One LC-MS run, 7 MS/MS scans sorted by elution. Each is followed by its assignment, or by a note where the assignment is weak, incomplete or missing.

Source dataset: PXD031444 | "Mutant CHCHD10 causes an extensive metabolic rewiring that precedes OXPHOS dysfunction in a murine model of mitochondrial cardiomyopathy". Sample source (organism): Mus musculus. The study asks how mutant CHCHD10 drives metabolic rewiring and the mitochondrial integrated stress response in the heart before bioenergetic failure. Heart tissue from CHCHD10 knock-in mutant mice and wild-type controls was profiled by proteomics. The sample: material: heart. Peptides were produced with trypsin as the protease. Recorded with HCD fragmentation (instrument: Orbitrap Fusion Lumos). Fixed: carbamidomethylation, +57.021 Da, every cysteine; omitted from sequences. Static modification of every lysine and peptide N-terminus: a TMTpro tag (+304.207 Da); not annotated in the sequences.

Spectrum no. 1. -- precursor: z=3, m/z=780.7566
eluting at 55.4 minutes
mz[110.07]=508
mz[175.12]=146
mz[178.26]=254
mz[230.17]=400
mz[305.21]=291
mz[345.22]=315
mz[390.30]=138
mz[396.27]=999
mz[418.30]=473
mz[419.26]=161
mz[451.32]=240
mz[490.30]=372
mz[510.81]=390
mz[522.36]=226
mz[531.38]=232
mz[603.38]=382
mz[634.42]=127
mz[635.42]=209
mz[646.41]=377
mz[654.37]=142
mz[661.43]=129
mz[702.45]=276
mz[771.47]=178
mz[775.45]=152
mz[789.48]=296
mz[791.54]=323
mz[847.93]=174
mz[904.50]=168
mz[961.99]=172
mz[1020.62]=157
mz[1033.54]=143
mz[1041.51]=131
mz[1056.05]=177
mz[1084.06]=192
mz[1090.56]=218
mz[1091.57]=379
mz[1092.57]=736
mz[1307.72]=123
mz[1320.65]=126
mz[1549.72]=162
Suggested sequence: LLDEEEATDNDLRAK
Certainty: secure
Mods: only the fixed ones; Calculated mass: 2339.2466 Da; Explained intensity: 49%; Observed mass: 2339.248 Da; Order not shown by the fragments: A7-D9, N10-D11, L12-R13
Identified fragments:
- 451.32: y1
- 522.36: y2
- 791.54: y4
- 396.27: y4(2+)
- 1020.62: y6
- 510.81: y6(2+)
- 1307.72: y9
- 654.37: y9(2+)
- 847.93: y12(2+)
- 961.99: y14(2+)
- 418.30: b1
- 531.38: b2
- 646.41: b3
- 775.45: b4
- 904.50: b5
- 1033.54: b6
- 1320.65: b9
- 1549.72: b11
- 661.43: y3-17
- 390.30: a1
- 305.21: cleaved tag

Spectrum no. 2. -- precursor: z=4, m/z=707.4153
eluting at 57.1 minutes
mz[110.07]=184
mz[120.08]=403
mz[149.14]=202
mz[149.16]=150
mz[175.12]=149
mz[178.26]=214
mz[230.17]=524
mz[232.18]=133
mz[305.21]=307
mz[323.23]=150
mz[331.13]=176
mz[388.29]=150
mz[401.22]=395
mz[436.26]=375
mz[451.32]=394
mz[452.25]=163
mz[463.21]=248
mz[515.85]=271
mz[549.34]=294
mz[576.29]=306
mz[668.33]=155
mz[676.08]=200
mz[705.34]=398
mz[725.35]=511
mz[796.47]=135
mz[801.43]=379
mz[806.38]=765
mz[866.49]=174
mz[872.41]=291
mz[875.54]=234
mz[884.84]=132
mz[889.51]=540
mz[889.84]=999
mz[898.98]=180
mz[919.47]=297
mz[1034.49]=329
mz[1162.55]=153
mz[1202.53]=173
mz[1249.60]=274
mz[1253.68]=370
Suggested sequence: MLHDYIGDKDFKK
Certainty: secure
Mods: only the fixed ones; Calculated mass: 2825.6256 Da; Explained intensity: 30%; Observed mass: 2825.632 Da; Order not shown by the fragments: H3-D4, Y5-I6, G7-D10, F11-K12
Identified fragments:
- 451.32: y1
- 515.85: y3(2+)
- 875.54: y7(2+)
- 676.08: y9(3+)
- 436.26: b1
- 549.34: b2
- 801.43: b4
- 401.22: b4(2+)
- 898.98: b10(2+)
- 110.07: immonium H
- 120.08: immonium F
- 305.21: cleaved tag

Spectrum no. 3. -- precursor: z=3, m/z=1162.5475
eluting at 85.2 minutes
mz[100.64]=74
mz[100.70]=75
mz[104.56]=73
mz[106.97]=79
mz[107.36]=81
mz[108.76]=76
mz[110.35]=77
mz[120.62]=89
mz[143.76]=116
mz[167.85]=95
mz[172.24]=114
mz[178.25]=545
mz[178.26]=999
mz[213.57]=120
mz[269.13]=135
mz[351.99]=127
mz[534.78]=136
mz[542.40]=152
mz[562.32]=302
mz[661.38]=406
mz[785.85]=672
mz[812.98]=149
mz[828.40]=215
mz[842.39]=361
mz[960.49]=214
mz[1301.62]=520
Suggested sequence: QEVPHDGPMCDLLWSDPEDTTGWGVSPR
Certainty: uncertain
Observed mass: 3484.621 Da
Identified fragments:
- 960.49: y9
- 1301.62: y12
- 562.32: b2
- 661.38: b3
- 785.85: b11(2+)
- 842.39: b12(2+)

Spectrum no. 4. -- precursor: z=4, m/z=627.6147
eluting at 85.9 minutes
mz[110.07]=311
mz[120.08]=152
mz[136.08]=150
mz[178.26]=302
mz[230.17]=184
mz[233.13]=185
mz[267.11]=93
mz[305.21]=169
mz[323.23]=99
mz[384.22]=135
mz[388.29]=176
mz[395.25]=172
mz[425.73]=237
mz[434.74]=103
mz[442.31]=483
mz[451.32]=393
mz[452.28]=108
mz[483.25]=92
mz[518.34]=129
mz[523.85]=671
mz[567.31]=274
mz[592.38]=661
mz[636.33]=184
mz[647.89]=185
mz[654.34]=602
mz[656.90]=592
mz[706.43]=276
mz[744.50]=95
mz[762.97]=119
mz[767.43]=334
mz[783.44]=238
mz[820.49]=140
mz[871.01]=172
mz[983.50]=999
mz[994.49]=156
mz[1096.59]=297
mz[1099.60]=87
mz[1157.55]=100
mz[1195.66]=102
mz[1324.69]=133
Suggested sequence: FDSLTDLVEHYKK
Certainty: secure
Mods: only the fixed ones; Calculated mass: 2506.4253 Da; Explained intensity: 77%; Observed mass: 2506.430 Da; Order not shown by the fragments: none
Identified fragments:
- 451.32: y1
- 442.31: y2(2+)
- 523.85: y3(2+)
- 592.38: y4(2+)
- 395.25: y4(3+)
- 656.90: y5(2+)
- 706.43: y6(2+)
- 762.97: y7(2+)
- 820.49: y8(2+)
- 871.01: y9(2+)
- 452.28: b1
- 567.31: b2
- 654.34: b3
- 767.43: b4
- 983.50: b6
- 1096.59: b7
- 1195.66: b8
- 1324.69: b9
- 647.89: y5-18(2+)
- 636.33: b3-18
- 267.11: internal EH
- 110.07: immonium H
- 120.08: immonium F
- 136.08: immonium Y
- 305.21: cleaved tag

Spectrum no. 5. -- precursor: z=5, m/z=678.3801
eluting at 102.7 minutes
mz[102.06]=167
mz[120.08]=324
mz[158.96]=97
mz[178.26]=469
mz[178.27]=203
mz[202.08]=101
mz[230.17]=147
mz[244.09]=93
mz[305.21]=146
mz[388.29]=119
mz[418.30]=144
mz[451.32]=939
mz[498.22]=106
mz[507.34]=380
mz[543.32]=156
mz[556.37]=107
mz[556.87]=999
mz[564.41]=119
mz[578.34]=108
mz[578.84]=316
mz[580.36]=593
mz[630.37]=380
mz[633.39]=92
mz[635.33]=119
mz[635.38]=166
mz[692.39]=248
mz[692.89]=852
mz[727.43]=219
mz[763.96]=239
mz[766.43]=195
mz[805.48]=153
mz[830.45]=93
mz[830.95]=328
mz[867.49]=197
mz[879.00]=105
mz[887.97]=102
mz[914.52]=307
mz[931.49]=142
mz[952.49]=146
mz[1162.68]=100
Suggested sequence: IYKVPSTETEALASNLMGM(+15.99)FEK
Certainty: probable
Mods: oxidation on M19; Calculated mass: 3386.8287 Da; Explained intensity: 51%; Observed mass: 3386.864 Da; Order not shown by the fragments: Y2-K3, P5-E8, T9-E10, L12-M17, G18-M19
Identified fragments:
- 451.32: y1
- 580.36: y2
- 727.43: y3
- 931.49: y5
- 418.30: b1
- 507.34: b3(2+)
- 556.87: b4(2+)
- 763.96: b8(2+)
- 879.00: b10(2+)
- 914.52: b11(2+)
- 867.49: y5-64
- 805.48: b9-18(2+)
- 202.08: internal SN
- 102.06: immonium E
- 120.08: immonium F
- 305.21: cleaved tag

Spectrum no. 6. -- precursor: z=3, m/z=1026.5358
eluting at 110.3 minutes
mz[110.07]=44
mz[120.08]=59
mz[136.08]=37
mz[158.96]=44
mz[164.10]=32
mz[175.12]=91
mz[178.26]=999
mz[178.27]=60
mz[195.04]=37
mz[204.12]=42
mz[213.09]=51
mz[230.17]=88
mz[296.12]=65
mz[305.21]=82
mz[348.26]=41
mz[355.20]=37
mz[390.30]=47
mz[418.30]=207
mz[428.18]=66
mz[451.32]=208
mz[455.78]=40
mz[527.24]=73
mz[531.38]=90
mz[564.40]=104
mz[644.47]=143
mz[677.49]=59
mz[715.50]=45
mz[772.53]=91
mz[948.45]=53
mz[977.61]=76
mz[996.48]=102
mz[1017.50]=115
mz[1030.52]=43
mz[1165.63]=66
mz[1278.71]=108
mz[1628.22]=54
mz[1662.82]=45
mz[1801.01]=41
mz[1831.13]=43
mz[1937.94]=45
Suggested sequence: LLLAGYDDFNCNVWDALKADR
Certainty: probable
Mods: only the fixed ones; Calculated mass: 3076.5937 Da; Explained intensity: 30%; Observed mass: 3076.586 Da; Order not shown by the fragments: Y6-D8, F9-V13, W14-D15, A16-D20
Identified fragments:
- 175.12: y1
- 977.61: y6
- 1278.71: y8
- 418.30: b1
- 531.38: b2
- 644.47: b3
- 715.50: b4
- 772.53: b5
- 1165.63: b8
- 390.30: a1
- 120.08: immonium F
- 136.08: immonium Y
- 305.21: cleaved tag

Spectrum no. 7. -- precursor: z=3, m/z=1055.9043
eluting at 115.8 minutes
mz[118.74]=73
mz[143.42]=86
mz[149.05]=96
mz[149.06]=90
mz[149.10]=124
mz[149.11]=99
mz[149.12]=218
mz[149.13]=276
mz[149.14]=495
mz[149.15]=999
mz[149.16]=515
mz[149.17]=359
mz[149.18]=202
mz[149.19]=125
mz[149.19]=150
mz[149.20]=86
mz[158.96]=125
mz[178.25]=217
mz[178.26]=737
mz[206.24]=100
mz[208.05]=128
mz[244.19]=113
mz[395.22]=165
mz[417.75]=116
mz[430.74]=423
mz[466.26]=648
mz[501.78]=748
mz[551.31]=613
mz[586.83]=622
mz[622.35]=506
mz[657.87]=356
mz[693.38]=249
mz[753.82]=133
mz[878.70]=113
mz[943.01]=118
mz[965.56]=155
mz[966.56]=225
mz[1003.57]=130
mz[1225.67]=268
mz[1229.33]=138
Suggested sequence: EAAAAAAAAVAAAAAAAAAAEPYPASGTTK
Certainty: uncertain
Observed mass: 3164.691 Da
Identified fragments:
- 965.56: y7
- 1225.67: y9